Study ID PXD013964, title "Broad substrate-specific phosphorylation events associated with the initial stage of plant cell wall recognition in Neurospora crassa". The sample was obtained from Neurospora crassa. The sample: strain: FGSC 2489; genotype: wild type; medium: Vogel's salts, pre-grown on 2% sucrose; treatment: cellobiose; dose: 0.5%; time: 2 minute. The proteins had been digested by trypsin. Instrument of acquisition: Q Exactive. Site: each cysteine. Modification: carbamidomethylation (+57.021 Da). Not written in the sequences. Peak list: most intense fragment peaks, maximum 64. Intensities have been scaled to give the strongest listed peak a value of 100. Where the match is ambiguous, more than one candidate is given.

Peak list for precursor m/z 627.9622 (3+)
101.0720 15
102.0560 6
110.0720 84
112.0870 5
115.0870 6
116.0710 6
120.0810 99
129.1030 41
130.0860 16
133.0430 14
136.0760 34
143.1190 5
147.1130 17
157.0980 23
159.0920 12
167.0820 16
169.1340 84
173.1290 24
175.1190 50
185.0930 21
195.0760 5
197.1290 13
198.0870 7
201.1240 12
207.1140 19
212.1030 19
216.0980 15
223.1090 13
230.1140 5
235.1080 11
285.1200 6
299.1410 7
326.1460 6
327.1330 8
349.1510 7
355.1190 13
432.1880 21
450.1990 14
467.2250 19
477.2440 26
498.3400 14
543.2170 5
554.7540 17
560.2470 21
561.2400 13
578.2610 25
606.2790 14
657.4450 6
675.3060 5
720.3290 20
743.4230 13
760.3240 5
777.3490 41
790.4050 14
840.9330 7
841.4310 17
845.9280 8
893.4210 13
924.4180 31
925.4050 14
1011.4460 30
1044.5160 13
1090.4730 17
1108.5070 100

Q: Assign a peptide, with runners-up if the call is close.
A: FSNTQPVPSFGNENSTR
Match probability: 99%
Alternatives: none

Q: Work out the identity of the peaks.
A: y1 (175.1190), y4 (477.2440), y5 (606.2790), y6 (720.3290), y7 (777.3490), y8 (924.4180), y9 (1011.4460), y10 (1108.5070), y10^2 (554.7540), b2 (235.1080), b3 (349.1510), b4 (450.1990), b5 (578.2610), b6 (675.3060), y7-17 (760.3240), b4-18 (432.1880), b5-18 (560.2470), a2 (207.1140), internal PS-28 (157.0980), internal PS-18 (167.0820), internal PV-28 (169.1340), internal PS (185.0930), internal PV (197.1290), internal NT-18 (198.0870), internal TQ-18 (212.1030), internal NT (216.0980), internal TQ (230.1140), imm(Q) (101.0720), imm(E) (102.0560), imm(R-17) (112.0870), imm(F) (120.0810)

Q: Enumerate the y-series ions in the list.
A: y1, y4, y5, y6, y7, y8, y9 and y10.

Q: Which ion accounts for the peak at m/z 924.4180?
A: The ion y8 accounts for m/z 924.4180: the last 8 residues (FGNENSTR), charge 1+.